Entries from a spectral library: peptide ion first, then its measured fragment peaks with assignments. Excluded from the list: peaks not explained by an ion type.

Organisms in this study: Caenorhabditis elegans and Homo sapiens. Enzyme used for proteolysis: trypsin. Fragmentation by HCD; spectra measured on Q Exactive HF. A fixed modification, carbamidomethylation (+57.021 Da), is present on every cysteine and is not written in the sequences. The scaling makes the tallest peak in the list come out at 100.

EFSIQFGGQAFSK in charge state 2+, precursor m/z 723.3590
101.071 (24) (immonium Q)
102.055 (18) (a(1))
120.081 (100) (immonium F)
129.103 (32) (y(1)-H2O)
130.087 (18) (y(1)-NH3)
147.113 (33) (y(1))
173.129 (34) (internal SI-CO)
183.113 (9) (internal SI-H2O)
201.124 (29) (internal SI)
207.113 (9) (internal FS-CO)
234.145 (21) (y(2))
235.108 (12) (internal FS)
242.150 (11) (internal IQ)
243.109 (10) (internal GGQ)
249.123 (58) (a(2))
259.109 (26) (b(2)-H2O)
277.118 (24) (b(2))
346.139 (40) (b(3)-H2O)
364.151 (17) (b(3))
381.214 (18) (y(3))
452.254 (16) (y(4))
459.224 (8) (b(4)-H2O)
476.241 (10) (y(9)-H2O++)
637.335 (10) (y(6))
694.354 (39) (y(7))
841.422 (40) (y(8))
952.460 (23) (y(9)-NH3)
969.485 (16) (y(9))
1169.604 (10) (y(11))
Confidence: 99%

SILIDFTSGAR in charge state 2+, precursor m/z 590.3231
86.097 (100) (immonium L/I)
120.081 (37) (immonium F)
173.129 (61) (a(2))
175.120 (18) (y(1))
199.181 (20) (internal IL-CO)
201.123 (59) (b(2))
227.176 (6) (internal IL)
314.207 (16) (b(3))
390.209 (4) (y(4))
491.256 (7) (y(5))
638.327 (22) (y(6))
753.354 (40) (y(7))
866.435 (20) (y(8))
979.527 (21) (y(9))
Confidence: 99%

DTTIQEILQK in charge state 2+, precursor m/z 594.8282
84.045 (15) (immonium E-H2O)
84.081 (19) (immonium K-NH3)
86.097 (100) (immonium L/I)
88.040 (7) (a(1))
101.072 (20) (immonium Q)
102.056 (9) (immonium E)
129.103 (32) (y(1)-H2O)
130.087 (20) (y(1)-NH3)
147.113 (36) (y(1))
187.144 (30) (internal TI-CO)
189.087 (24) (a(2))
197.129 (15) (internal TI-H2O)
199.072 (21) (b(2)-H2O)
215.139 (9) (internal TI)
217.082 (11) (b(2))
242.151 (14) (internal IQ)
243.134 (6) (internal EI)
257.161 (10) (y(2)-H2O)
258.109 (11) (internal QE)
258.145 (16) (y(2)-NH3)
275.171 (13) (y(2))
300.119 (47) (b(3)-H2O)
318.130 (7) (b(3))
371.191 (15) (internal IQE)
388.256 (19) (y(3))
484.275 (6) (internal IQEI)
501.340 (8) (y(4))
630.385 (12) (y(5))
741.417 (16) (y(6)-NH3)
758.446 (24) (y(6))
871.526 (10) (y(7))
972.574 (6) (y(8))
Confidence: 99%

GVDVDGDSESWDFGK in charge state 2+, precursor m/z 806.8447
120.081 (32) (immonium F)
129.102 (91) (a(2))
130.086 (19) (y(1)-NH3)
147.113 (30) (y(1))
157.097 (52) (b(2))
186.124 (13) (y(2)-H2O)
187.108 (67) (y(2)-NH3)
204.135 (26) (y(2))
215.103 (25) (internal VD)
217.082 (6) (internal SE)
272.124 (100) (b(3))
330.130 (9) (internal DVD)
351.203 (31) (y(3))
387.152 (7) (internal DVDG)
466.228 (25) (y(4))
652.308 (11) (y(5))
739.342 (18) (y(6))
955.416 (13) (y(8))
1127.462 (21) (y(10))
1242.492 (33) (y(11))
Confidence: 99%